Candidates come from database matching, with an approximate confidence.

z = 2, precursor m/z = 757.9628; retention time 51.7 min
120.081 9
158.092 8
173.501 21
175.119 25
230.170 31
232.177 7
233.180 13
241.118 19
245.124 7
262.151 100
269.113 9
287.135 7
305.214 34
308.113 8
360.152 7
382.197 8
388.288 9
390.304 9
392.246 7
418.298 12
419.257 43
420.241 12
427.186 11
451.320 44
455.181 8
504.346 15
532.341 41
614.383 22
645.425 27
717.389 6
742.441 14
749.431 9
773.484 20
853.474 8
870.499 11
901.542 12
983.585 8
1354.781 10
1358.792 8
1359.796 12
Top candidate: [+304.2071]-NIIQQYK[+304.2071] (prob. 70%); alternatively [+304.2071]-NLIQQYK[+304.2071] (prob. 15%); alternatively [+304.2071]-NLLQQYK[+304.2071] (prob. 15%)
Leucine and isoleucine cannot be told apart here.
Neutral mass: 1513.911 Da
Fragment annotation (first sequence):
451.320  y1
614.383  y2
742.441  y3
870.499  y4
983.585  y5
419.257  b1
532.341  b2
645.425  b3
773.484  b4
901.542  b5
853.474  y4-NH3
504.346  a2
305.214  intact tag

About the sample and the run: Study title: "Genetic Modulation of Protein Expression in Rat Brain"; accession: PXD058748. Sample: Rattus norvegicus. Recorded for this sample: material: whole brain. The sample was digested using trypsin. Instrument: Orbitrap Fusion, HCD.